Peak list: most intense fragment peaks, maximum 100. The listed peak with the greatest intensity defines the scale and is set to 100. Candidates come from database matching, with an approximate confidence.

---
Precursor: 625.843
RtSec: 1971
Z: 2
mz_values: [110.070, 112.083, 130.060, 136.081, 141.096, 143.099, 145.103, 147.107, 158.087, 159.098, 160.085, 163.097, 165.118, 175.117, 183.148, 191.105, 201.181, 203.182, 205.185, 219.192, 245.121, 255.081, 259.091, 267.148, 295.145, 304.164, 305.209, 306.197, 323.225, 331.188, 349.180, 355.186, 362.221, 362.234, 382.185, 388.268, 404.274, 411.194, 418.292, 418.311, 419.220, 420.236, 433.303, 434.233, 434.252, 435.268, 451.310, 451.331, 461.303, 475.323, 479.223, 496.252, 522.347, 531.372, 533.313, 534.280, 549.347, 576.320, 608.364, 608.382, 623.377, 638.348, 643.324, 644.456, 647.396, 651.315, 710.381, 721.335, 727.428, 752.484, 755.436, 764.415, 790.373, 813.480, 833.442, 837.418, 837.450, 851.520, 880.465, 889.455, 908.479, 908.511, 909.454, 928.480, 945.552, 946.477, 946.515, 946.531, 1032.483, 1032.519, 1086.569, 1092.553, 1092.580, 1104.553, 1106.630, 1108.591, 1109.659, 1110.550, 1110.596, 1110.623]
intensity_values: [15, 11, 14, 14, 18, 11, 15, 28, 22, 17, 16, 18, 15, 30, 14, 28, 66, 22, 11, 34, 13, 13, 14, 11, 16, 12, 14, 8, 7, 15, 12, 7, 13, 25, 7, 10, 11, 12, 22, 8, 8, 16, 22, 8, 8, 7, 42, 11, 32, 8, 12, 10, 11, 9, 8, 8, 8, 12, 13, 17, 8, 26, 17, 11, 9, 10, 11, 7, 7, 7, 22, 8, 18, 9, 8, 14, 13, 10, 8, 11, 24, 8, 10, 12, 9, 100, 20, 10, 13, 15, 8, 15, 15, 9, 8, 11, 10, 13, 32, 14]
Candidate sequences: {"(itraq8)-GVFFFSSR": "near certain"}
Theoretical neutral mass: 1249.6762 Da | Intensity explained: 15% | Bonds covered: 6 of 7 | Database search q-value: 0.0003 | From protein: Membrane protein (TEU_07650, A0A097QUQ7) | Location: 224-231 | Precursor neutral mass: 1249.671 Da | Residues whose order the peaks leave open: none
Peak labels:
ion	m/z
b2	461.303
y1	175.117
b1	362.234
b4	755.436
a2	433.303
y6	790.373
y5	643.324
y2-17	245.121
b3	608.364
y3	349.180
y4-17	479.223
y7	889.455
y4	496.252

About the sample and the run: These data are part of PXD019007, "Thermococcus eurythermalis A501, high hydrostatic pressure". Organism: Thermococcus eurythermalis. Recorded for this sample: strain: A501; material: cells; medium: Thermococcales rich medium; genome: CP008887-CP008888. Protease used: trypsin. The spectra were recorded on TripleTOF 5600.